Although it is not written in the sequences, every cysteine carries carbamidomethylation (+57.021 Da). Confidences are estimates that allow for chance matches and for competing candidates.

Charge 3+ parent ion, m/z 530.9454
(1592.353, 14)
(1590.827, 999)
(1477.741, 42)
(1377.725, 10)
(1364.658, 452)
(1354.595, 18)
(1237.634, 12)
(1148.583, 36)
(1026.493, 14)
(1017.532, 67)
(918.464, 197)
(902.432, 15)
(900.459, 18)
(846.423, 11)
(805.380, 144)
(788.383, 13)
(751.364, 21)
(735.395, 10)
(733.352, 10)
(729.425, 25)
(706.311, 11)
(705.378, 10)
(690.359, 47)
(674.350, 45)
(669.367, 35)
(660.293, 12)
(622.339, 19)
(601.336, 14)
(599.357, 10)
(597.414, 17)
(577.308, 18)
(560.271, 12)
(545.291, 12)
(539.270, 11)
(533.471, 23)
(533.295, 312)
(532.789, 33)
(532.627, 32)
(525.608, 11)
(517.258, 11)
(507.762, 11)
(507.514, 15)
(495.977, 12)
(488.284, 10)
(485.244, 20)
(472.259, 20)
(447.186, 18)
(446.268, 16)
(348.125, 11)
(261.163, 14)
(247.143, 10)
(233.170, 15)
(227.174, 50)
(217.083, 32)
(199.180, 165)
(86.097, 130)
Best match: IISEMVLDAFHTSK
P(correct): 99%
Modifications: none | Monoisotopic mass: 1589.8123 Da | Bonds covered: 8 of 13 | Order taken from the database: S3-E4, A9-F10, H11-K14
Annotation: 1590.83 (prec); 1364.66 (y12); 918.46 (y8); 199.18 (a2); 805.38 (y7); 86.10 (immonium L/I); 1017.53 (y9); 227.17 (b2); 690.36 (y6); 1477.74 (y13); 1148.58 (y10); 217.08 (SE internal); 472.26 (y4); 900.46 (y8-H2O); 348.13 (SEM internal)

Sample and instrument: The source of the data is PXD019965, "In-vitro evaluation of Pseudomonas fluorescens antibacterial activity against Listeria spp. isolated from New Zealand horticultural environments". The sample comes from Pseudomonas fluorescens. Cleaved with trypsin. Instrument for these spectra: TripleTOF 6600.